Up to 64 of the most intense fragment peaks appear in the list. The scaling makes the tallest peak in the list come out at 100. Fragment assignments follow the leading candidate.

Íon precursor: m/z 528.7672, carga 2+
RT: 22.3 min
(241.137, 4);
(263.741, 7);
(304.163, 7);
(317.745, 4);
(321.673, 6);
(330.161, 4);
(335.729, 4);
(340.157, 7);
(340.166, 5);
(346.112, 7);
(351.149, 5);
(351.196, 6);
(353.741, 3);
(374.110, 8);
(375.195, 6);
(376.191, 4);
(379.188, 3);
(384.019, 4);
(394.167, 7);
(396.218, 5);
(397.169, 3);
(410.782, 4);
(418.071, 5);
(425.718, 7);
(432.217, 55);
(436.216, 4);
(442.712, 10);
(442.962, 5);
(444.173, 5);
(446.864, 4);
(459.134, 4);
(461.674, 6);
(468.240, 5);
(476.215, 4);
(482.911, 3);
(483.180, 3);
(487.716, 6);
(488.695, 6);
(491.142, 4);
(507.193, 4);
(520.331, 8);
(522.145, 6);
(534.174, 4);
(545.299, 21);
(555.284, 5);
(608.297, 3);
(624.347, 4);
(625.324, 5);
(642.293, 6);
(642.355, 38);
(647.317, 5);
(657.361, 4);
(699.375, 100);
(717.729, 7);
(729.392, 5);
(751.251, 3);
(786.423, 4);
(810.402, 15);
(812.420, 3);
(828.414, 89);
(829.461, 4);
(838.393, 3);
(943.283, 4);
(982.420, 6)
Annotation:
y2	304.163
y3	375.195
y4	432.217
y5	545.299
y6	642.355
y7	699.375
y8	828.414
b6	625.324
y6-H2O	624.347
y8-H2O	810.402
b4-H2O	397.169
a3	330.161
int. PLGAE	468.240
Putative peptide: EVEGPLGAER
How sure: 99%
Mods: none; Chemical formula: C44H73N13O17; Calculated monoisotopic mass: 1055.5247 Da; Intensity explained: 58%; Stretches of unproven order: E1-V2, E9-R10

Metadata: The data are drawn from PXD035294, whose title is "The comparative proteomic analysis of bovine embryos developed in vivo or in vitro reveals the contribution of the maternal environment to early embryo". Taxonomy: Bos taurus. Conditions of this sample: material: pool of 4 embryos; time: 4-6 cell stage. The proteins were cleaved with trypsin. Measured on timsTOF.